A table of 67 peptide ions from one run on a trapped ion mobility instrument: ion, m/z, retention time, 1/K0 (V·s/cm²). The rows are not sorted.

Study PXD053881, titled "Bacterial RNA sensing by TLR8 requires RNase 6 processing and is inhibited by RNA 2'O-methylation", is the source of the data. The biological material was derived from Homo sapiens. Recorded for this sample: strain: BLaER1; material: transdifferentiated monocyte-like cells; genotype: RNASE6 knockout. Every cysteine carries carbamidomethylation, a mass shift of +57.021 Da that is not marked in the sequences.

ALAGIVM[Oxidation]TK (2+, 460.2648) RT 45.0 min; 1/K0 = 0.794
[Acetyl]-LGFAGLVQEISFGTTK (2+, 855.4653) RT 92.0 min; 1/K0 = 1.150
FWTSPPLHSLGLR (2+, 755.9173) RT 68.7 min; 1/K0 = 1.057
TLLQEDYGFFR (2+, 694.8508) RT 74.3 min; 1/K0 = 1.001
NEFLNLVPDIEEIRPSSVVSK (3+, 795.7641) RT 85.4 min; 1/K0 = 0.933
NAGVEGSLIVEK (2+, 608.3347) RT 34.8 min; 1/K0 = 0.916
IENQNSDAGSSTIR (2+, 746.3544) RT 8.8 min; 1/K0 = 0.979
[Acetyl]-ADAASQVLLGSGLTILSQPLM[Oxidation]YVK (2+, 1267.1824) RT 95.3 min; 1/K0 = 1.535
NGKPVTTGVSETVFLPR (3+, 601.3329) RT 50.2 min; 1/K0 = 0.927
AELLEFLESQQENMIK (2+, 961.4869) RT 86.3 min; 1/K0 = 1.136
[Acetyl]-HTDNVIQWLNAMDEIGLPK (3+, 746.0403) RT 93.3 min; 1/K0 = 0.971
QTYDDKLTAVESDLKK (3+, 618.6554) RT 43.7 min; 1/K0 = 0.887
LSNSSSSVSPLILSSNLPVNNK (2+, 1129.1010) RT 71.5 min; 1/K0 = 1.299
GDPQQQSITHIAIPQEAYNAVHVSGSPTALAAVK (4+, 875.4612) RT 73.8 min; 1/K0 = 1.046
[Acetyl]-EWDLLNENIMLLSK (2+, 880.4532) RT 94.4 min; 1/K0 = 1.080
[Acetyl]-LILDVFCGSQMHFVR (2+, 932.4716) RT 88.6 min; 1/K0 = 1.182
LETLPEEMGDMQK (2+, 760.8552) RT 53.4 min; 1/K0 = 1.011
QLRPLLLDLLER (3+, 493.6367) RT 84.5 min; 1/K0 = 0.776
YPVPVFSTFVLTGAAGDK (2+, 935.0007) RT 86.7 min; 1/K0 = 1.147
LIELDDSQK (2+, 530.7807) RT 27.7 min; 1/K0 = 0.855
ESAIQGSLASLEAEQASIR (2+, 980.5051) RT 73.7 min; 1/K0 = 1.138
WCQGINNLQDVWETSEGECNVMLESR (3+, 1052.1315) RT 84.7 min; 1/K0 = 1.040
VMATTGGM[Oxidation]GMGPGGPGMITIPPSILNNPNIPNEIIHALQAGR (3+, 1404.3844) RT 94.0 min; 1/K0 = 1.207
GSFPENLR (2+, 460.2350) RT 28.4 min; 1/K0 = 0.815
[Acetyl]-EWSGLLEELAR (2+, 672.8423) RT 91.0 min; 1/K0 = 0.946
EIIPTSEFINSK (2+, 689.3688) RT 62.0 min; 1/K0 = 0.975
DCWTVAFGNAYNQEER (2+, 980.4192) RT 69.9 min; 1/K0 = 1.124
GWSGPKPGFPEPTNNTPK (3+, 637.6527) RT 41.7 min; 1/K0 = 0.853
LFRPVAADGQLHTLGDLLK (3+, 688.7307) RT 72.8 min; 1/K0 = 1.022
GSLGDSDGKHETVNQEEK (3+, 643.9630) RT 6.8 min; 1/K0 = 0.854
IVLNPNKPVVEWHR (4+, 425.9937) RT 44.1 min; 1/K0 = 0.755
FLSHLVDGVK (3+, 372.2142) RT 38.9 min; 1/K0 = 0.768
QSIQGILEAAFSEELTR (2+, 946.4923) RT 92.0 min; 1/K0 = 1.153
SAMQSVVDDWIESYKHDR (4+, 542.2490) RT 76.3 min; 1/K0 = 0.775
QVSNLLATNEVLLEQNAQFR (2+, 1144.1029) RT 79.9 min; 1/K0 = 1.254
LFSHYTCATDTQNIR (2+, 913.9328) RT 31.8 min; 1/K0 = 1.103
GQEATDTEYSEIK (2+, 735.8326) RT 20.9 min; 1/K0 = 0.966
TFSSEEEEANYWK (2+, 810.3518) RT 45.9 min; 1/K0 = 1.008
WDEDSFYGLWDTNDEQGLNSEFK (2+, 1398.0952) RT 87.8 min; 1/K0 = 1.330
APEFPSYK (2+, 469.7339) RT 30.7 min; 1/K0 = 0.817
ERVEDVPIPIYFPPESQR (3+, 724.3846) RT 75.9 min; 1/K0 = 0.835
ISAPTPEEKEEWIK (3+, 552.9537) RT 41.6 min; 1/K0 = 0.814
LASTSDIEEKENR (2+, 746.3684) RT 11.5 min; 1/K0 = 1.029
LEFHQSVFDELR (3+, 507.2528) RT 64.0 min; 1/K0 = 0.765
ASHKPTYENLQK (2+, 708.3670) RT 6.8 min; 1/K0 = 0.964
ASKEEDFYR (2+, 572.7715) RT 10.2 min; 1/K0 = 0.882
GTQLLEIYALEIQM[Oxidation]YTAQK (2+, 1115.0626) RT 89.5 min; 1/K0 = 1.307
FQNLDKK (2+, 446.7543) RT 6.3 min; 1/K0 = 0.775
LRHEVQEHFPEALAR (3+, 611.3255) RT 26.6 min; 1/K0 = 0.878
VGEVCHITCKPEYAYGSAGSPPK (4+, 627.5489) RT 31.6 min; 1/K0 = 0.893
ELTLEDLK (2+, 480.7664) RT 51.2 min; 1/K0 = 0.821
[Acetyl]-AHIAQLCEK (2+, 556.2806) RT 18.4 min; 1/K0 = 0.860
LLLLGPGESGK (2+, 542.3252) RT 50.2 min; 1/K0 = 0.864
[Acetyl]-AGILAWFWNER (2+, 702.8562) RT 95.5 min; 1/K0 = 0.997
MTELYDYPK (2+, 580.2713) RT 38.8 min; 1/K0 = 0.897
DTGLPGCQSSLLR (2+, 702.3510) RT 49.8 min; 1/K0 = 0.953
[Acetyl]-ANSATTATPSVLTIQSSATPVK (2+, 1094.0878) RT 61.6 min; 1/K0 = 1.221
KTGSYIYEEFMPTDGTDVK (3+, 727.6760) RT 66.7 min; 1/K0 = 0.876
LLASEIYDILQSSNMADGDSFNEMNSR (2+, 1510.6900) RT 91.2 min; 1/K0 = 1.410
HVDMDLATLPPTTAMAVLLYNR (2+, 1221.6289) RT 88.9 min; 1/K0 = 1.304
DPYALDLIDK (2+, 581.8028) RT 69.4 min; 1/K0 = 0.872
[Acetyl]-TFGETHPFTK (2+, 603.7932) RT 34.4 min; 1/K0 = 0.912
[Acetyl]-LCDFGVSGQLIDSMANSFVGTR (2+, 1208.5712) RT 94.6 min; 1/K0 = 1.250
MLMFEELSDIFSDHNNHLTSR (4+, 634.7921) RT 87.1 min; 1/K0 = 0.865
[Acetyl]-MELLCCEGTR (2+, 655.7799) RT 74.4 min; 1/K0 = 0.934
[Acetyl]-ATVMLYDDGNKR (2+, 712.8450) RT 29.6 min; 1/K0 = 1.006
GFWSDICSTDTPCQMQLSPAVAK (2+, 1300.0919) RT 79.0 min; 1/K0 = 1.291